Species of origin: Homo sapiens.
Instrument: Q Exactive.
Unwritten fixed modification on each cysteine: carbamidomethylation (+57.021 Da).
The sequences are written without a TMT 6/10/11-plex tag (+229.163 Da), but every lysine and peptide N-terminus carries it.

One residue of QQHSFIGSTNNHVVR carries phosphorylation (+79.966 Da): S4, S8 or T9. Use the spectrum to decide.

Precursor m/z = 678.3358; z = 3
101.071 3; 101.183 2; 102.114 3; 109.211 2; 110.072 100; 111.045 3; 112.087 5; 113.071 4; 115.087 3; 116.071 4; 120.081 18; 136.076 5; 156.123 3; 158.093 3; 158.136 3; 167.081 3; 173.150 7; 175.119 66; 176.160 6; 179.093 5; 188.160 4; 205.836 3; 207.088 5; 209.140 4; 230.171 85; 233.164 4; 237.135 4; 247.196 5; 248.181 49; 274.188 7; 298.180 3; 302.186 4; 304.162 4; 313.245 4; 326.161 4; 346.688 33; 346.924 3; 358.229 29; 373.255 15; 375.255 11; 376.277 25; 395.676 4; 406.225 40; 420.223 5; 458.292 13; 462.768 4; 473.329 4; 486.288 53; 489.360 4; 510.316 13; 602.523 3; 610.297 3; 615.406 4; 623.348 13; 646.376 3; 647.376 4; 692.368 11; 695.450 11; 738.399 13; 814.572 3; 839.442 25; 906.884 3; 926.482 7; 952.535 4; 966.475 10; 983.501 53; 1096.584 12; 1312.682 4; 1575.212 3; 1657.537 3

Modification at S4 explains b4 2+ at 395.676, y8 at 926.482 and y9 at 983.501; modification at S8 does not. Ion evidence (b4 2+ at 395.676, y8 at 926.482 and y9 at 983.501) fits S4, not T9. Modified at S4: QQHS[Phospho]FIGSTNNHVVR.

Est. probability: 0.99
What each peak is:
110.072	imm(H)
230.171	intact tag
175.119	y1
983.501	y9
486.288	b2
346.688	b4-H3PO4 2+
358.229	b1
839.442	y7
120.081	imm(F)
373.255	y3
623.348	b3
510.316	y4
738.399	y6
458.292	a2
1096.584	y10
692.368	b4-H3PO4
966.475	y9-NH3
274.188	y2
926.482	y8
112.087	imm(R-NH3)
420.223	y7 2+
209.140	int HV-CO
237.135	int HV
1312.682	y12-H3PO4
395.676	b4 2+
158.093	y1-NH3
101.071	imm(Q)